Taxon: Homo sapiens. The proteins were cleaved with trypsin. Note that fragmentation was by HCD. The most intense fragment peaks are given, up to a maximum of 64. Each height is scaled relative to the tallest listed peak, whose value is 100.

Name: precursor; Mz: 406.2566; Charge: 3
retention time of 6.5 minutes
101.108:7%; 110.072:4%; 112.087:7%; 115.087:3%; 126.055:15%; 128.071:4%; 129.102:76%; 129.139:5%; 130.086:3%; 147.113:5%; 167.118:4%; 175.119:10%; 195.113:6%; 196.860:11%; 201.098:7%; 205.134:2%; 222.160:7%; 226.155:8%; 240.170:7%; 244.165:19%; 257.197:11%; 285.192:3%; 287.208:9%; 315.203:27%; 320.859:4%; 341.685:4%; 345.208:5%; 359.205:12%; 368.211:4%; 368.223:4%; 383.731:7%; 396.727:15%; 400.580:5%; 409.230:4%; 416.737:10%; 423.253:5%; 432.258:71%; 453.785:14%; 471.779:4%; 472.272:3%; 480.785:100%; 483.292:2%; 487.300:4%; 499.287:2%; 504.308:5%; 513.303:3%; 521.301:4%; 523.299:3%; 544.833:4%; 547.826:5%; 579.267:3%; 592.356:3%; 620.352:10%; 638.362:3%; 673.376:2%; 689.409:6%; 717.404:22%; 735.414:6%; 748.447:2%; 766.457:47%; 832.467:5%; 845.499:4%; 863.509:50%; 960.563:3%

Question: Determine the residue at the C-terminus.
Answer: The residue is lysine (K).

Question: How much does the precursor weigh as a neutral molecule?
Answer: Multiplying (m/z − 1.00728) by 3 gives a neutral mass of 1215.748 Da.

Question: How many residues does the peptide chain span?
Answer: Residues: 11.

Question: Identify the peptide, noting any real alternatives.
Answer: KKPPPRPTAPK
Conf.: 99%

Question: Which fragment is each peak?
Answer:
a(1)	101.11
imm. R-NH3	112.09
b(2)++	129.10
y(1)-NH3	130.09
y(1)	147.11
int(PP-CO)	167.12
int(PP)	195.11
b(4)++	226.16
b(2)-NH3	240.17
y(2)	244.17
b(2)	257.20
y(3)	315.20
y(9)+++	320.86
y(7)++	383.73
p-NH3+++	400.58
y(8)-H2O++	423.25
y(8)++	432.26
y(9)-H2O++	471.78
y(9)-NH3++	472.27
y(9)++	480.79
b(9)++	487.30
y(5)	513.30
int(PRPTA)	523.30
y(10)++	544.83
int(PPRPTA)	620.35
y(7)-H2O	748.45
y(7)	766.46
y(8)-H2O	845.50
y(8)	863.51
y(9)	960.56